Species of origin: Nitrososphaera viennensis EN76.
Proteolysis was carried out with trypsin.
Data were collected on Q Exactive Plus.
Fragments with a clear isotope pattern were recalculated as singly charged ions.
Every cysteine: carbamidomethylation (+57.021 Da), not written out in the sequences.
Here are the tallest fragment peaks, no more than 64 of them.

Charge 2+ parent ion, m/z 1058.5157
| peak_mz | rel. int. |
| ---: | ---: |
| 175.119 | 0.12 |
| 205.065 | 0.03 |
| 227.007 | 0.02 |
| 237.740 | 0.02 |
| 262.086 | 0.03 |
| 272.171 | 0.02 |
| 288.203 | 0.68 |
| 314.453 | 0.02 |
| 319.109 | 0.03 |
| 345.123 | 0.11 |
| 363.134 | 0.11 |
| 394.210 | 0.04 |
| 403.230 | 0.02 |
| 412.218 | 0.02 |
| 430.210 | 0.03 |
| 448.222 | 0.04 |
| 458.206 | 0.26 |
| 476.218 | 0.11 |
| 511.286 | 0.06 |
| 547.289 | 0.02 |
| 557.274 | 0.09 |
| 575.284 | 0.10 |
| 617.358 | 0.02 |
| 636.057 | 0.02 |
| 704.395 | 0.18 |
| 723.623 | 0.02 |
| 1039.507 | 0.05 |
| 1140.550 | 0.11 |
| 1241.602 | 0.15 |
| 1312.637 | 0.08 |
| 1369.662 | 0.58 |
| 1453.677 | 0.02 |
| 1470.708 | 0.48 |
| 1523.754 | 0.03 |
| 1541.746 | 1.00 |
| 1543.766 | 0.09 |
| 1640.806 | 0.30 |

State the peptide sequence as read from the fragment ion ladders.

The precursor's neutral mass is 2115.017 Da, given m/z 1058.5157 and charge 2+.

Stepping through the y ions from the C-terminus, beginning from water plus a proton (19.018):
y1 175.119: +156.101 = R
y2 288.203: +113.084 = L/I
y3 403.230: +115.027 = D
y5 617.358: +214.128 = a gap (could be L/I + T, in either order)
y6 704.395: +87.037 = S
y? 1039.507: +335.112 = residues left unassigned
y? 1140.550: +101.043 = T
y? 1241.602: +101.052 = T
y? 1312.637: +71.035 = A
y? 1369.662: +57.025 = G
y? 1470.708: +101.046 = T
y? 1541.746: +71.038 = A
y? 1640.806: +99.060 = V
From: last y ion; to: whole peptide (MH+); difference: 475.22 = residues left unassigned

b ions, from the N-terminus, starting at a proton (1.007):
b2 205.065: +204.058 = a gap (could be G + M(+15.99), in either order)
b3 262.086: +57.021 = G
b4 363.134: +101.048 = T
b5 476.218: +113.084 = L/I
b6 575.284: +99.066 = V

The steps fix [204.058]GTLVATGATT[335.112]S[214.128]DLR, where a mass stands for residues that they leave open. L stands for leucine or isoleucine, which have the same mass.

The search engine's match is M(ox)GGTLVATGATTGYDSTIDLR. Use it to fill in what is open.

Gap 204.058 -> M(ox)G (204.057)
Gap 335.112 -> GYD (335.112)
Gap 214.128 -> TI (214.132)
The whole peptide comes to 2115.015 Da, against 2115.017 measured.

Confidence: near certain, 99%
Fragment ions: 175.119 = y1; 205.065 = b2; 262.086 = b3; 288.203 = y2; 345.123 = b4-H2O; 363.134 = b4; 403.230 = y3; 412.218 = b5-CH4SO; 448.222 = a5; 458.206 = b5-H2O; 476.218 = b5; 511.286 = b6-CH4SO; 547.289 = a6; 557.274 = b6-H2O; 575.284 = b6; 617.358 = y5; 704.395 = y6; 1039.507 = y9; 1140.550 = y10; 1241.602 = y11; 1312.637 = y12; 1369.662 = y13; 1453.677 = y14-NH3; 1470.708 = y14; 1541.746 = y15; 1640.806 = y16